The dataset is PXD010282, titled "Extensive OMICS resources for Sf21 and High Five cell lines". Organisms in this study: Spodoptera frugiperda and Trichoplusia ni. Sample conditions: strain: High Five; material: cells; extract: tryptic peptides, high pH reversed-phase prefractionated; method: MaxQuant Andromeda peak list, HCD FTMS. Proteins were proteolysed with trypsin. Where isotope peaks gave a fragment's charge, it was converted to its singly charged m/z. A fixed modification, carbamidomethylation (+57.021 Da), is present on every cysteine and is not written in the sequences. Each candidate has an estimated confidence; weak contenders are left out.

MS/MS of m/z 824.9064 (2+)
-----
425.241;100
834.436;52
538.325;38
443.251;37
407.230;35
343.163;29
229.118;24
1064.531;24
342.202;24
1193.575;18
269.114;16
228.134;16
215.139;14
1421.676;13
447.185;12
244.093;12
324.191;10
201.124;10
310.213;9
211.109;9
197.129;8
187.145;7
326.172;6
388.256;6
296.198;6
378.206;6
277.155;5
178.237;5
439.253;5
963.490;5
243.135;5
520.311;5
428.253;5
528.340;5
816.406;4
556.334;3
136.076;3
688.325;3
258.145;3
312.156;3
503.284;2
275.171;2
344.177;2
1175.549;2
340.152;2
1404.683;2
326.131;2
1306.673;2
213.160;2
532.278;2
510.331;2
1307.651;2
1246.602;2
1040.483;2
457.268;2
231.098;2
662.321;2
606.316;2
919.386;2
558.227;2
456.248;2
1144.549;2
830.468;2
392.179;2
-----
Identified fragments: 211.109 b2-NH3, 228.134 b2, 258.145 y2-NH3, 275.171 y2, 326.131 b3-NH3, 343.163 b3, 388.256 y3, 428.253 a4, 456.248 b4, 503.284 y4, 816.406 precursor-NH3(2+), 834.436 y7, 963.490 y8, 1064.531 y9, 1175.549 y10-H2O, 1193.575 y10, 1306.673 y11, 1421.676 y12
Putative peptide: VQDIETEPSFDIQK
Probability correct: 0.99
Mods: none
Chemical formula: C72H113N17O27
Calculated mass: 1647.7992 Da
Mass error: -0.6 ppm
Share of listed intensity explained: 30%
Bonds covered: 9 of 13
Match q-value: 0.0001
Organism: Trichoplusia ni
Precursor neutral mass: 1647.798 Da
Order not fixed by the main ion series: V1-Q2, P8-F10, Q13-K14